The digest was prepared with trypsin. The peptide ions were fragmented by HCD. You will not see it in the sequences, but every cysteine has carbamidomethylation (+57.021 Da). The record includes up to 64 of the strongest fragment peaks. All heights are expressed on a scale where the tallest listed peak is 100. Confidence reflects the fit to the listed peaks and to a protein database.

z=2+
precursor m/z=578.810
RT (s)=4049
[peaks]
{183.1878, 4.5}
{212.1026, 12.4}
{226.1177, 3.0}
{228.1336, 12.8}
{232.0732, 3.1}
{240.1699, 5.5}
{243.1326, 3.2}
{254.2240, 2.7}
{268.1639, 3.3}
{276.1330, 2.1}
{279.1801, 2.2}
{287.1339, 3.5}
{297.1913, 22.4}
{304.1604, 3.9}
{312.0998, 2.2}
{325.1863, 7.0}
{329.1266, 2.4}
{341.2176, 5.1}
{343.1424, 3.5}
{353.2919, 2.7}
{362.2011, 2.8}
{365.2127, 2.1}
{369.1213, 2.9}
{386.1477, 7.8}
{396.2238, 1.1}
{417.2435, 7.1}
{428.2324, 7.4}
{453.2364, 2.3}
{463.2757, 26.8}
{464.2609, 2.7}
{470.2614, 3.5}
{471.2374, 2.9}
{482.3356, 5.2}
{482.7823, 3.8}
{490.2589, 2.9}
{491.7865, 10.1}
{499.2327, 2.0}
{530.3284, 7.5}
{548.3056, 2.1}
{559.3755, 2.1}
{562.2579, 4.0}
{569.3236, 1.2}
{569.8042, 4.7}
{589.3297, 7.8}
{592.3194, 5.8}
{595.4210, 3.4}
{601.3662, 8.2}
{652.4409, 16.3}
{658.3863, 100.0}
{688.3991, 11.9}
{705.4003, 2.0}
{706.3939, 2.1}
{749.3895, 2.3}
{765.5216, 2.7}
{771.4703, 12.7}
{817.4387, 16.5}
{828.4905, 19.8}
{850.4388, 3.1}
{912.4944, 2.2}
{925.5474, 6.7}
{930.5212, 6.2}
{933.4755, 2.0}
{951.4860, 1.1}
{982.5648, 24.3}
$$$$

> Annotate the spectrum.
y2 +ER 304.1604, y3 +L 417.2435, y4 +I 530.3284, y5 +A 601.3662, y6 +G 658.3863, y7 +I 771.4703, y8 +G 828.4905, y9 +P 925.5474, y9^2+ 463.2757, y10 +G 982.5648, y10^2+ 491.7865, b2 +(+43.01)-MG 232.0732, b3 +P 329.1266, b4 +G 386.1477, b5 +I 499.2327, y2-17 287.1339, y10-18^2+ 482.7823, a5 471.2374, prec-18^2+ 569.8042, int GPG 212.1026, int GIG 228.1336, int LE 243.1326, int PGI 268.1639, int GPGI 325.1863, int PGIGA 396.2238

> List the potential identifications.
(+43.01)-MGPGIGAILER [secure]

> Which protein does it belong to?
Myelin expression factor 2 (MYEF2, Q9P2K5), residues 487 to 497.

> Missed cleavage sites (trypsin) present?
Missed sites: 0.

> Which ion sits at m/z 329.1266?
For m/z 329.1266, the assignment is b3: the first 3 residues (MGP), charge 1+.

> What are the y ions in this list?
y2, y3, y4, y5, y6, y7, y8, y9 and y10.